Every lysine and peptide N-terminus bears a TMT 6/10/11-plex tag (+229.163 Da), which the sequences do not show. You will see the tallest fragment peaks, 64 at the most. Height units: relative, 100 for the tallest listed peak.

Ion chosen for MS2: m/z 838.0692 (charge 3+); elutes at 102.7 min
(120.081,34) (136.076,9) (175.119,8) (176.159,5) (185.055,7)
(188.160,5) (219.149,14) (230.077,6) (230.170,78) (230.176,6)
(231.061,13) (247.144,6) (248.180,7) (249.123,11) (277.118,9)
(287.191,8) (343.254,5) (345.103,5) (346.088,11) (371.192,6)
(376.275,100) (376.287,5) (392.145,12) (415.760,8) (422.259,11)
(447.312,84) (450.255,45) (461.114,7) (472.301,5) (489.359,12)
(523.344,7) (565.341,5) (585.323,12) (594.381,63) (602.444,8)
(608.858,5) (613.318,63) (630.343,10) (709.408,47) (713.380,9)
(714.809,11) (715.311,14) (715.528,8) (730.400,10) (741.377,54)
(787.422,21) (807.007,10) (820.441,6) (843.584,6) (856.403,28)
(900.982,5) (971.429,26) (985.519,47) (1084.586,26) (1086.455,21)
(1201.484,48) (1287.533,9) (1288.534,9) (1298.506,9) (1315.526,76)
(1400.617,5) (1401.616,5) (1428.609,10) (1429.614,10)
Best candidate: GYYQDDDDNIVFEDFAK
Certainty: 99%
Theoretical neutral mass: 2511.1847 Da
Intensity explained: 84%
Backbone bonds with an ion: 15 of 16
From protein: Phosrestin-1 (Arr2, P19107)
Protein positions: 375-391
Taxon: Drosophila melanogaster
Peak labels:
- 120.081: imm F
- 136.076: imm Y
- 219.149: internal VF-28
- 230.077: internal DN
- 230.170: cleaved tag
- 231.061: internal DD
- 247.144: internal VF
- 249.123: internal FE-28
- 277.118: internal FE
- 287.191: b1
- 345.103: internal DDN
- 346.088: internal DDD
- 376.275: y1
- 392.145: internal FED
- 422.259: a2
- 447.312: y2
- 450.255: b2
- 461.114: internal DDDD
- 585.323: a3
- 594.381: y3
- 613.318: b3
- 709.408: y4
- 713.380: a4
- 741.377: b4
- 820.441: y5-18
- 856.403: b5
- 971.429: b6
- 985.519: y6
- 1084.586: y7
- 1086.455: b7
- 1201.484: b8
- 1287.533: a9
- 1288.534: a9 13C
- 1298.506: b9-17
- 1315.526: b9
- 1400.617: a10
- 1401.616: a10 13C
- 1428.609: b10
- 1429.614: b10 13C

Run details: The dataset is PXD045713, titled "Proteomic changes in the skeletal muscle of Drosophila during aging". Material from Drosophila melanogaster was analysed. Thoraces (50 per sample) homogenised in 8 M urea, LysC/trypsin digestion, TMT 10-plex labelling, pooled, basic pH reverse-phase fractionation, acidic pH C18 nanoLC-MS/MS on Orbitrap Fusion, data-dependent HCD. Sample details: run type: fraction series; strain: w1118; material: thorax (skeletal muscle), male; mixed conditions: age 1 week and 8 weeks; fraction: 4. Digestion enzyme: trypsin. How were the spectra acquired? On Orbitrap Fusion, using HCD.